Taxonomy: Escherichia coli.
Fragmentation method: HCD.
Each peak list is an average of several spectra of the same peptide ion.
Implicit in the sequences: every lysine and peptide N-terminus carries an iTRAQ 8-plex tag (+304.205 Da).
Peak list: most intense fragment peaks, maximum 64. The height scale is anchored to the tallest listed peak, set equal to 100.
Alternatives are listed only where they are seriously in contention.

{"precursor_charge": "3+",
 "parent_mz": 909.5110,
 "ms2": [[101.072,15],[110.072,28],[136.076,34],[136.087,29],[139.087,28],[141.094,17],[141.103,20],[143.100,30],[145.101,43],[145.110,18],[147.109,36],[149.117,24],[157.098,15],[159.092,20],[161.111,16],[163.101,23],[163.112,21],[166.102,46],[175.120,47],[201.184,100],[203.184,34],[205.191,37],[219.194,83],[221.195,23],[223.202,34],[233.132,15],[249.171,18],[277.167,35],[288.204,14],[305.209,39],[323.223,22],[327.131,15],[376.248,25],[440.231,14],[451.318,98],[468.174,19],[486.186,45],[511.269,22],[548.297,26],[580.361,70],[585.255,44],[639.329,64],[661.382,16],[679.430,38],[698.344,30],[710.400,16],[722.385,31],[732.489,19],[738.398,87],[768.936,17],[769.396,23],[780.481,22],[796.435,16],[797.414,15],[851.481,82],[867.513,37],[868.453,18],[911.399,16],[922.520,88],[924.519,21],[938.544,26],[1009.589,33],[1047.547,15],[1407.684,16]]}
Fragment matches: 175.120 y1 +R, 288.204 y2 +L, 722.385 y6, 1047.547 y9 +PLN(deam), 768.936 y11++ +GK, 376.248 b1 +A, 548.297 b3 +GD, 661.382 b4 +I, 305.209 cleaved tag
Top candidate: AGDIITSLN(deam)GKPLN(deam)SFAELR
Probability correct: 90%
Mods: deamidation on N9 and deamidation on N14; Formula: C107[13C]14H200N30[15N]2O38; Monoisotopic mass: 2725.5112 Da; Protein match: Periplasmic pH-dependent serine endoprotease DegQ (degQ, P39099); Position in protein: 310-329; Protein's organism: Escherichia coli